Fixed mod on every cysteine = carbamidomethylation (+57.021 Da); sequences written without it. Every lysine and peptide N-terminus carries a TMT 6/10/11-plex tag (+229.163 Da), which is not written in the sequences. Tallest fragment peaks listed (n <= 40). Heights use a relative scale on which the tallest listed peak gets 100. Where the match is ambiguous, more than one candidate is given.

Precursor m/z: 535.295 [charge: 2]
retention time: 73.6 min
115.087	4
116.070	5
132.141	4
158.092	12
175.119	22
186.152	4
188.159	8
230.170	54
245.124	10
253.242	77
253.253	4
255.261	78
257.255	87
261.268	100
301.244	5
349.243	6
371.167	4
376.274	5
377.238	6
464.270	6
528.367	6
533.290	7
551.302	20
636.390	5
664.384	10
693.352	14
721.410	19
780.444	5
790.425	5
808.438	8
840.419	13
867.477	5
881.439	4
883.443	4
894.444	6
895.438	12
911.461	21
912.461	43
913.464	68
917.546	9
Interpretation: FSSLGSSR, 99%
Modified residues: only the fixed ones
Calculated monoisotopic mass: 1068.5767 Da
Bonds covered: 7 of 7
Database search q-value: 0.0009
Protein match: Heterogeneous nuclear ribonucleoprotein G (MGAL_10B022968, A0A8B6DM48)
Observed mass: 1068.575 Da
Peak assignments:
115.087	4 = unknown
116.070	5 = unknown
132.141	4 = unknown
158.092	12 = y1-NH3
175.119	22 = y1
186.152	4 = unknown
188.159	8 = unknown
230.170	54 = intact tag
245.124	10 = y2-NH3
253.242	77 = unknown
253.253	4 = unknown
255.261	78 = unknown
257.255	87 = unknown
261.268	100 = unknown
301.244	5 = unknown
349.243	6 = a1
371.167	4 = unknown
376.274	5 = unknown
377.238	6 = b1
464.270	6 = b2
528.367	6 = unknown
533.290	7 = b3-H2O
551.302	20 = b3
636.390	5 = a4
664.384	10 = b4
693.352	14 = y7
721.410	19 = b5
780.444	5 = a6
790.425	5 = b6-H2O
808.438	8 = b6
840.419	13 = unknown
867.477	5 = unknown
881.439	4 = unknown
883.443	4 = unknown
894.444	6 = unknown
895.438	12 = unknown
911.461	21 = unknown
912.461	43 = unknown
913.464	68 = unknown
917.546	9 = unknown

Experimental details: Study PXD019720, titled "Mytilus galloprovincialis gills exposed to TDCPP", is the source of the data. Biological source: Mytilus galloprovincialis. Peptides were generated by digestion with trypsin. Acquisition was done on LTQ Orbitrap Elite.